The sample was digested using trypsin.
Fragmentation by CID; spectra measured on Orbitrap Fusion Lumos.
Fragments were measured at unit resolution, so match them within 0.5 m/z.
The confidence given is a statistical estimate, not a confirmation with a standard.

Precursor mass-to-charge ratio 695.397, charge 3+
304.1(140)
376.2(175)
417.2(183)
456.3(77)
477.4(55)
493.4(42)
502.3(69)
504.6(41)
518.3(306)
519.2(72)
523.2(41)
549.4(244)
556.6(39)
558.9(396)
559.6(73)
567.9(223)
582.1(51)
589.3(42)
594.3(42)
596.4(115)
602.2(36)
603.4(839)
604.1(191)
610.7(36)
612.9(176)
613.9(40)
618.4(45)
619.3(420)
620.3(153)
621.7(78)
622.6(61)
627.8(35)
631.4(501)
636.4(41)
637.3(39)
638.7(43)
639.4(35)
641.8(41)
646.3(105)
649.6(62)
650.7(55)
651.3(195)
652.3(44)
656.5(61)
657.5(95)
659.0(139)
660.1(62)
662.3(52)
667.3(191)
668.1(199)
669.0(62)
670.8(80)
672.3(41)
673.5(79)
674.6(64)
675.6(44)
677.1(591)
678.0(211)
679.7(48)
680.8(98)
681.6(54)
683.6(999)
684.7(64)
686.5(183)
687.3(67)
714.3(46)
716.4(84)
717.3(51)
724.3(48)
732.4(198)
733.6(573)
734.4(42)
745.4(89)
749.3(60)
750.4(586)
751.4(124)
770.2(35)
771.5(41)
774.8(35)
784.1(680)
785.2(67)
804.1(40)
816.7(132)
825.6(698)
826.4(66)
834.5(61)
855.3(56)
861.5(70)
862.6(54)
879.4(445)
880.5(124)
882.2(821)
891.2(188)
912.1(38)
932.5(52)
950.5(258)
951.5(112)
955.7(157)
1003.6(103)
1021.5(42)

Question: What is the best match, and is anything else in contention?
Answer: [+229.1629]-M[+15.9949]IFIPSSIAFLTTLER
P(correct): 0.99

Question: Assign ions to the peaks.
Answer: 603.4 = b(9)++, 882.2 = b(14)-H2O++, 825.6 = b(13)-H2O++, 784.1 = b(12)++, 677.1 = b(10)++, 750.4 = b(4), 733.6 = b(11)++, 879.4 = y(7), 619.3 = y(5), 558.9 = b(8)-H2O++, 518.3 = y(4), 950.5 = y(8), 567.9 = b(8)++, 668.1 = y(12)++ or b(10)-H2O++, 732.4 = y(6), 891.2 = b(14)++, 417.2 = y(3), 955.7 = b(15)++, 620.3 = y(5) iso1, 304.1 = y(2), 751.4 = b(4) iso1, 880.5 = y(7) iso1, 951.5 = y(8) iso1, 1003.6 = b(7)-H2O, 519.2 = y(4) iso1, 861.5 = y(7)-H2O, 1021.5 = b(7)

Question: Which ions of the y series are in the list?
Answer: y2, y3, y4, y5, y6, y7 and y8.

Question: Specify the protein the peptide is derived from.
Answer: Estradiol 17-beta-dehydrogenase 11 (HSD17B11, Q8NBQ5), residues 256 to 271.

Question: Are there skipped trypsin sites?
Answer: No.